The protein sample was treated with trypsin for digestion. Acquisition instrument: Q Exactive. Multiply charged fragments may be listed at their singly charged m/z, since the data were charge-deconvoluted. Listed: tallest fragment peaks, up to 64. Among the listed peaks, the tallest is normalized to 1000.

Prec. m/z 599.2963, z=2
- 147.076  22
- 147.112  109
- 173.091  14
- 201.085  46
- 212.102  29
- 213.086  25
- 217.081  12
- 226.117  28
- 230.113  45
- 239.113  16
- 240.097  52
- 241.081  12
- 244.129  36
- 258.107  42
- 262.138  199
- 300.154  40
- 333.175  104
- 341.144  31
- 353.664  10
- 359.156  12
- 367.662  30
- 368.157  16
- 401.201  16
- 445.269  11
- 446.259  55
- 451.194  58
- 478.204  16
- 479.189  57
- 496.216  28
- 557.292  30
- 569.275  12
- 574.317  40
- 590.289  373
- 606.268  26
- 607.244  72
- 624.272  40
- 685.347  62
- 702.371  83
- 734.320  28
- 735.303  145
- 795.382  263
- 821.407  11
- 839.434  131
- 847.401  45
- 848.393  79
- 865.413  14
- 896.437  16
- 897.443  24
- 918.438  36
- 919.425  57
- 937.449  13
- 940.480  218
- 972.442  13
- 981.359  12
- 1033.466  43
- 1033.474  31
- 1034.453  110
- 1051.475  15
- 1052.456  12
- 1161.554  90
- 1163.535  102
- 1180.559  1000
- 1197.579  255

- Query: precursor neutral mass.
  Multiplying (m/z − 1.00728) by 2 gives a neutral mass of 1196.578 Da.

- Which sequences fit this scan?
  * QETHQQLADK - very high, 99%

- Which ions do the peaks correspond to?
  y1 = 147.112; a2 = 230.113; int TH = 239.113; b2-H2O = 240.097; b2-NH3 = 241.081; y2-H2O = 244.129; b2 = 258.107; y2 = 262.138; int LAD = 300.154; y3 = 333.175; b3-H2O = 341.144; b3 = 359.156; b6-H2O^2 = 367.662; b6-NH3^2 = 368.157; y4 = 446.259; b4-H2O = 478.204; b4-NH3 = 479.189; b4 = 496.216; y5-NH3 = 557.292; y5 = 574.317; precursor-H2O^2 = 590.289; b5-NH3 = 607.244; b5 = 624.272; y6-NH3 = 685.347; y6 = 702.371; b6-H2O = 734.320; b6-NH3 = 735.303; y7 = 839.434; b7-H2O = 847.401; b7-NH3 = 848.393; b7 = 865.413; b8-H2O = 918.438; b8-NH3 = 919.425; y8 = 940.480; b9-H2O = 1033.466; b9-NH3 = 1034.453; b9 = 1051.475; precursor = 1197.579

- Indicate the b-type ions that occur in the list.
  b2, b3, b4, b5, b7 and b9.